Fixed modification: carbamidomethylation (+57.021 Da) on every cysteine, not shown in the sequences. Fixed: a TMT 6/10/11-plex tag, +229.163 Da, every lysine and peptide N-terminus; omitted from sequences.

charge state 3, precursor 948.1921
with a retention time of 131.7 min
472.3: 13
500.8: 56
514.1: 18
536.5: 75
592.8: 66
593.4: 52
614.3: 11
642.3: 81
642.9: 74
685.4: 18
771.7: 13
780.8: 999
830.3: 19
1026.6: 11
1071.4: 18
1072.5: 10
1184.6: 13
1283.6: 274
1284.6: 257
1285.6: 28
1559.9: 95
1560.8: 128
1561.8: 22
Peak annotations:
- 1026.6: y8+
- 1559.9: y13+
- 780.8: y13++
- 614.3: b4+
- 685.4: b5+
- 500.8: b8++
- 1071.4: b9+
- 536.5: b9++
- 1184.6: b10+
- 592.8: b10++
- 1283.6: b11+
- 642.3: b11++
- 1072.5: b9+ M+1
- 1284.6: b11+ M+1
Plausible peptides: {"SEPAAEEGALVPPEPIPGTAQPVK": "90%"}
Modifications: only the fixed ones
Molecular formula: C122[13C]8H210N28[15N]2O40
Calculated monoisotopic mass: 2841.5530 Da
Intensity explained: 84%
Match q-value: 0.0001
Organism: Homo sapiens
Measured neutral mass: 2841.554 Da

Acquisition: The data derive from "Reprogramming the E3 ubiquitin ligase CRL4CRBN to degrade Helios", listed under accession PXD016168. The analysed material came from Homo sapiens. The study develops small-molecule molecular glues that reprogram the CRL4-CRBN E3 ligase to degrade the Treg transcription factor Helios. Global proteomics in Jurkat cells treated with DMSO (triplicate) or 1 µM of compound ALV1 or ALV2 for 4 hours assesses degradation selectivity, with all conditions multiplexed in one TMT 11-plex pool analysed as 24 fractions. Cleavage enzyme: trypsin. The measurements used Orbitrap Fusion Lumos as the mass spectrometer and CID for fragmentation. Fragments were measured at unit resolution, so match them within 0.5 m/z.